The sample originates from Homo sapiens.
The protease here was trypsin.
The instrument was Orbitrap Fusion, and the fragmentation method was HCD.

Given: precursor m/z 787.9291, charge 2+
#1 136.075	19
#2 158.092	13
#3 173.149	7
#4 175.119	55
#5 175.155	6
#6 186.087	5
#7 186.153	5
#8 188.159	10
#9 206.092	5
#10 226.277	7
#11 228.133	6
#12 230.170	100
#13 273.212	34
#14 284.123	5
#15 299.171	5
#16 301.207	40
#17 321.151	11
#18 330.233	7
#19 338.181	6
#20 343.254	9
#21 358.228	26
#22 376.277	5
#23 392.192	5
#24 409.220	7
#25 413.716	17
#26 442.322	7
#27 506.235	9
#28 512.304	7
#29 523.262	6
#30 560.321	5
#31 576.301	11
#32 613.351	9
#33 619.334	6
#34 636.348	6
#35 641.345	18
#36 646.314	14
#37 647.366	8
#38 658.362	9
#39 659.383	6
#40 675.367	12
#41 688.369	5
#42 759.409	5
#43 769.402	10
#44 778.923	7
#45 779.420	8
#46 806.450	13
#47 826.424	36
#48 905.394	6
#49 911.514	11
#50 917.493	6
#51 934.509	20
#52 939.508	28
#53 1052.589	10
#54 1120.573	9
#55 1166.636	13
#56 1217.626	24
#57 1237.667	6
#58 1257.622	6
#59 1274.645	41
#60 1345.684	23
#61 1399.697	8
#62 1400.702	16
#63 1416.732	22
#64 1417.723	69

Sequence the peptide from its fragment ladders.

Precursor at m/z 787.9291 and 2+, hence neutral mass 1573.844 Da.

y ions read from the C-terminal end; the starting point is water plus a proton (19.018):
y1 175.119: +156.101 = R
y2 338.181: +163.062 = Y
y3 409.220: +71.039 = A
y4 523.262: +114.042 = N
y5 636.348: +113.086 = L/I
y7 806.450: +170.102 = possibly A + V, or G + L/I
y8 934.509: +128.059 = Q
y 1120.573: +186.064 = possibly W, or A + D, or E + G
y 1217.626: +97.053 = P
y 1274.645: +57.019 = G
Beyond the last y ion, up to the whole peptide (MH+): 300.21 = A with the terminal +229.16

b series, N-terminal residue first, counted from a proton (1.007):
b1 301.207: +300.200 = A with the terminal +229.16
b2 358.228: +57.021 = G
b4 512.304: +154.076 = possibly G + P
b5 641.345: +129.041 = E
b6 769.402: +128.057 = Q
b7 826.424: +57.022 = G
b8 939.508: +113.084 = L/I
b9 1052.589: +113.081 = L/I
b10 1166.636: +114.047 = N
b11 1237.667: +71.031 = A
Step from the last b ion to MH+ less water: 319.17 = possibly R + Y

Across the two ladders, b 512.304 to the complement of y 1120.573: 57.02 = G

The matched peptide is [TMT6plex]-AGPGEQGLLNAYR, calculated mass 1573.842 Da. The masses do not tell L from I, so that choice is not read from the ladders.

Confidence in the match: 0.99
Peaks accounted for: 136.08 (immonium Y) | 158.09 (y1-NH3) | 175.12 (y1) | 186.09 (int(QG)) | 228.13 (int(LN)) | 230.17 (intact tag) | 273.21 (a1) | 284.12 (int(PGE)) | 299.17 (int(QGL)) | 301.21 (b1) | 321.15 (y2-NH3) | 330.23 (a2) | 338.18 (y2) | 358.23 (b2) | 392.19 (y3-NH3) | 409.22 (y3) | 506.24 (y4-NH3) | 512.30 (b4) | 523.26 (y4) | 613.35 (a5) | 636.35 (y5) | 641.35 (b5) | 769.40 (b6) | 778.92 (precursor-H2O²⁺) | 779.42 (precursor-NH3²⁺) | 806.45 (y7) | 826.42 (b7) | 911.51 (a8) | 934.51 (y8) | 939.51 (b8) | 1052.59 (b9) | 1120.57 (y10) | 1166.64 (b10) | 1217.63 (y11) | 1237.67 (b11) | 1257.62 (y12-NH3) | 1274.65 (y12)